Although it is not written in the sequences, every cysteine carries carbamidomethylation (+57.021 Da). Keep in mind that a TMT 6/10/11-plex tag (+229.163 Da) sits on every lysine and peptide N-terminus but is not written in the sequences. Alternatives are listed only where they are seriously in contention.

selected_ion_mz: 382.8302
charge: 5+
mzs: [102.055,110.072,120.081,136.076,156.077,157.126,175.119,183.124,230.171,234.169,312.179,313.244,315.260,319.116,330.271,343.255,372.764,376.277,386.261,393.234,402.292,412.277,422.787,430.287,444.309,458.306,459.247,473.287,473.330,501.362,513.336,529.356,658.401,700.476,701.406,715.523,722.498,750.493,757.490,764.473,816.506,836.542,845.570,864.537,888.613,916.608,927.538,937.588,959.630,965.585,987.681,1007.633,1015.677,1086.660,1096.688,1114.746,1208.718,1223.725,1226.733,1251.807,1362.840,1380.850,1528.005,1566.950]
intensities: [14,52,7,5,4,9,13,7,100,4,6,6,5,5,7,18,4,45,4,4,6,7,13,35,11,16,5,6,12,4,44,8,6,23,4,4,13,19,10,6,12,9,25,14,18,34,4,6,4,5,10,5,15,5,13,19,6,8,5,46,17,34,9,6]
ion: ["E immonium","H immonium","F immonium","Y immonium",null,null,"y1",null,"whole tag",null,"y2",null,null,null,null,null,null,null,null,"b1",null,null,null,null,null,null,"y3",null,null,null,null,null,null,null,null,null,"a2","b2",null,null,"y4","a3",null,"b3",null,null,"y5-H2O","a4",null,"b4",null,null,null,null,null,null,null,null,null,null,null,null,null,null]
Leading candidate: YKNTEKFHR
Conf.: 0.99
Mods: only the fixed ones
Monoisotopic mass: 1909.1143 Da
Precursor error: +0.2 ppm
Explained intensity: 32%
Bonds covered: 8 of 8
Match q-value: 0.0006
Neutral mass: 1909.115 Da
Order taken from the database: none

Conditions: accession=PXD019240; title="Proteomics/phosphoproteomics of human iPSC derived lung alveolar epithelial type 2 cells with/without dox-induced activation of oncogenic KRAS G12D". Organism: Homo sapiens. Sample conditions: strain: iPSC line with NKX2-1 GFP and SFTPC tdTomato reporters; material: iPSC-derived alveolar epithelial type 2 cells; genotype: doxycycline-inducible KRAS G12D in AAVS1; extract: whole proteome; tmt mix: doxycycline vs vehicle. The sample was digested using trypsin. Run on Q Exactive HF-X. Multiply charged fragments may be listed at their singly charged m/z, since the data were charge-deconvoluted.